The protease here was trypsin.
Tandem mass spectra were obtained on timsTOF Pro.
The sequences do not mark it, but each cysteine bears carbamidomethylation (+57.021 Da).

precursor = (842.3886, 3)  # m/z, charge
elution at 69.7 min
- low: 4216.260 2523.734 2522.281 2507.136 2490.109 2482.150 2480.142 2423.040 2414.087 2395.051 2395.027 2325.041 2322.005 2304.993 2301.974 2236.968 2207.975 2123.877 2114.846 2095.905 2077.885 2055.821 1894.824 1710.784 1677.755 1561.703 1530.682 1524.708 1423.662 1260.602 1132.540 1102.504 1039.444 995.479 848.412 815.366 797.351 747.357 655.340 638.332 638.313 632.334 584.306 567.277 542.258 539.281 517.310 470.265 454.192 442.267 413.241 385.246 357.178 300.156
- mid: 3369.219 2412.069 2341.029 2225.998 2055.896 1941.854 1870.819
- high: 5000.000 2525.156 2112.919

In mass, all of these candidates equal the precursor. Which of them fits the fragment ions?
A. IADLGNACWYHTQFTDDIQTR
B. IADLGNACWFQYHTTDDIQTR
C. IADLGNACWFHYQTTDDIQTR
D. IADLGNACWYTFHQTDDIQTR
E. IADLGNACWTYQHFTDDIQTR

E fits best.

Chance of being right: 99%
Fragment annotation:
  517.310 y4
  632.334 y5
  747.357 y6
  848.412 y7
  995.479 y8
  1132.540 y9
  1260.602 y10
  1423.662 y11
  1524.708 y12
  1710.784 y13
  1870.819 y14
  1941.854 y15
  2055.896 y16
  2112.919 y17
  2225.998 y18
  2341.029 y19
  2412.069 y20
  300.156 b3
  413.241 b4
  470.265 b5
  584.306 b6
  655.340 b7
  815.366 b8
  1102.504 b10
  1530.682 b13
  1677.755 b14
  2095.905 y17-NH3
  2207.975 y18-H2O
  2395.051 y20-NH3
  567.277 b6-NH3
  638.313 b7-NH3
  385.246 a4
  442.267 a5
  2525.156 p
  357.178 internal-DIQ